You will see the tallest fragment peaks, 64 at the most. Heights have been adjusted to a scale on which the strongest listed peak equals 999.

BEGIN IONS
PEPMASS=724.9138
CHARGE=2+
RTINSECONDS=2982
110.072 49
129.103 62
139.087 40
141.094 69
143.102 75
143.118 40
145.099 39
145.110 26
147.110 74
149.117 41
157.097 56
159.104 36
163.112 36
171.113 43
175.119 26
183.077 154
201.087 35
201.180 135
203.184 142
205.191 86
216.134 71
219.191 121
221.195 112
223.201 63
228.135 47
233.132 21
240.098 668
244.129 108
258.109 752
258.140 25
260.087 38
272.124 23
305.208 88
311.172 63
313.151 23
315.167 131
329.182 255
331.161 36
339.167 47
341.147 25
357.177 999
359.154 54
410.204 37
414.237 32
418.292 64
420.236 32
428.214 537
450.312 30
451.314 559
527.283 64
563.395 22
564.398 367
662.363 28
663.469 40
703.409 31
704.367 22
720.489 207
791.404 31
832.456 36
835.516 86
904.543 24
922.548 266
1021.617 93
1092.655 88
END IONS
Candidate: [Acetyl]-ASGVAVSDGVIK[iTRAQ8plex]
Posterior probability: 0.99
Modified residues: acetylation on the N-terminus and an iTRAQ 8-plex tag on K12
Molecular formula: C56[13C]7H109N16[15N]O21
Error: -4.0 ppm
Backbone bonds with an ion: 10 of 11
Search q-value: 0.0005
Labelled peaks: 357.177: b4, 258.109: b3, 240.098: b3-H2O, 451.314: y1, 428.214: b5, 564.398: y2, 922.548: y6, 329.182: a4, 720.489: y4, 183.077: b2-H2O, 315.167: internal SGVA, 244.129: internal SGV, 1021.617: y7, 1092.655: y8, 835.516: y5, 527.283: b6, 129.103: internal GV-CO, 157.097: internal GV, 359.154: internal VSDG, 339.167: b4-H2O, 228.135: internal GVA, 171.113: internal VA, 143.118: internal VA-CO, 663.469: y3, 260.087: internal SDG, 410.204: b5-H2O, 201.087: b2, 904.543: y6-H2O, 272.124: internal DGV

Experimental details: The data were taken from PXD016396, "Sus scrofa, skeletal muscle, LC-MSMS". Derived from Sus scrofa domesticus. Experimental condition: run type: fraction series; strain: Duroc x Landrace x Large White crossbred; material: longissimus dorsi skeletal muscle; multiplexed diets: control (1.31% lysine), lysine deficiency (0.83% lysine), lysine rescue, pooled reference; fraction: 10. Protease for the digest: trypsin. Fragmentation by HCD; spectra measured on Orbitrap Fusion.